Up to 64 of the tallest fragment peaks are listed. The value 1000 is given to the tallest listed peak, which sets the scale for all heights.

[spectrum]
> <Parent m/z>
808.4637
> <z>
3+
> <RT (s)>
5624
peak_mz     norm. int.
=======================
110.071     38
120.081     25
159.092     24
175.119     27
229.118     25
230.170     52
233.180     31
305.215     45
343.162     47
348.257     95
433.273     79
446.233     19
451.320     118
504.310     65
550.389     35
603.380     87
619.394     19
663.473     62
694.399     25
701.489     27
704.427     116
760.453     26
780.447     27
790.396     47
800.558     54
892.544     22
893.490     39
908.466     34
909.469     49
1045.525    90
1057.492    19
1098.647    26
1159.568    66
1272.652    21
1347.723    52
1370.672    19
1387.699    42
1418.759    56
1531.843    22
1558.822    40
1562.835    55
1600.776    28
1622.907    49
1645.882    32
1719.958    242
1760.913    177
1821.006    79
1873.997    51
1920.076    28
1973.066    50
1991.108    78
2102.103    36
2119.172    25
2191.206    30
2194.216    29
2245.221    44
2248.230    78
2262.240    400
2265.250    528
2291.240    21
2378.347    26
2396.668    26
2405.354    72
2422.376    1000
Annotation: y1 at 451.320; y2 at 550.389; y3 at 663.473; y5 at 892.544; y12 at 1622.907; y13 at 1719.958; y14 at 1821.006; y15 at 1920.076; y16 at 1991.108; b1 at 433.273; b2 at 504.310; b3 at 603.380; b4 at 704.427; b10 at 1347.723; b11 at 1418.759; b12 at 1531.843; b13 at 1645.882; b14 at 1760.913; b15 at 1873.997; b16 at 1973.066; internal IND at 343.162; tag ion at 305.215
Proposed sequence: [TMTpro]-QAVTPPGLQEAINDLVK[TMTpro] with a sodium ion in place of a proton (+21.982 Da); the site is not settled
Probability: 90%
Source protein: Phosphoacetylglucosamine mutase (Pgm3, A6I1U8)
Position in protein: 470-486

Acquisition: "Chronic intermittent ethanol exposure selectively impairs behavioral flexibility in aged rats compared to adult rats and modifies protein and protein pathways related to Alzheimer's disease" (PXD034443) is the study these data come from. In terms of species, the sample is from Rattus norvegicus. Conditions of this sample: material: hippocampus; time: aged (70 weeks old at start); tmt mix: ethanol gavage and water gavage rats; fraction: 6. Digestion was done with trypsin. Acquired on Q Exactive HF.